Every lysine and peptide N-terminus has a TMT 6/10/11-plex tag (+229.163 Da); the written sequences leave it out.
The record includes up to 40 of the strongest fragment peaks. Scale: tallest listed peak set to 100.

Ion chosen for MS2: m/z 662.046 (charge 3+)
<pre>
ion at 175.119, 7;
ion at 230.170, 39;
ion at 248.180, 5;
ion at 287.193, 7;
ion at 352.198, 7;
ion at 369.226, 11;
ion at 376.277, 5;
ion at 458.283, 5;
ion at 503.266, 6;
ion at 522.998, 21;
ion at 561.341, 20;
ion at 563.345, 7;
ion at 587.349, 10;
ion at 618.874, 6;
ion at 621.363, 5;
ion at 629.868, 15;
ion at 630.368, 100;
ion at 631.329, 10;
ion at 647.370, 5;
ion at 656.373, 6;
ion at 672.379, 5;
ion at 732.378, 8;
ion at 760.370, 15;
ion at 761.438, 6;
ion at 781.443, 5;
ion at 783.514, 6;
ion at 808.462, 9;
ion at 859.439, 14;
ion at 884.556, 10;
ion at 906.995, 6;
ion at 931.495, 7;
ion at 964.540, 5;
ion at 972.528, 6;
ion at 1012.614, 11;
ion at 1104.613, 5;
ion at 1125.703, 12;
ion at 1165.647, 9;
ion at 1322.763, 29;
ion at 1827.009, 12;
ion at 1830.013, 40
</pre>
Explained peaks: [(175.119, "y1 +R"), (369.226, "y3 +PP"), (783.514, "y5 +GK"), (884.556, "y6 +T"), (1012.614, "y7 +Q"), (1125.703, "y8 +I"), (563.345, "y8 2+"), (287.193, "b1 +G"), (503.266, "b3 +SE"), (631.329, "b4 +Q"), (760.370, "b5 +E"), (859.439, "b6 +V"), (972.528, "b7 +I"), (808.462, "b11 2+"), (352.198, "y3-NH3"), (732.378, "a5"), (656.373, "p-NH3 3+"), (230.170, "whole tag")]
Sequences that fit:
* GSEQEVIQTGKPPR 99%
Modified residues: only the fixed ones
Cleavages seen: 10 of 13
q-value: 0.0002
Observed mass: 1983.116 Da
Order taken from the database: S2-E3, G10-K11

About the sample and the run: Species of origin: Canis lupus familiaris. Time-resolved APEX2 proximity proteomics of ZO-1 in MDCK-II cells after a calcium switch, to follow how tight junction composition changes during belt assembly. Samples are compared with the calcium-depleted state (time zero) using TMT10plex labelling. The sample: strain: MDCK-II. Proteolysis: trypsin. Instrument | Orbitrap Fusion Lumos.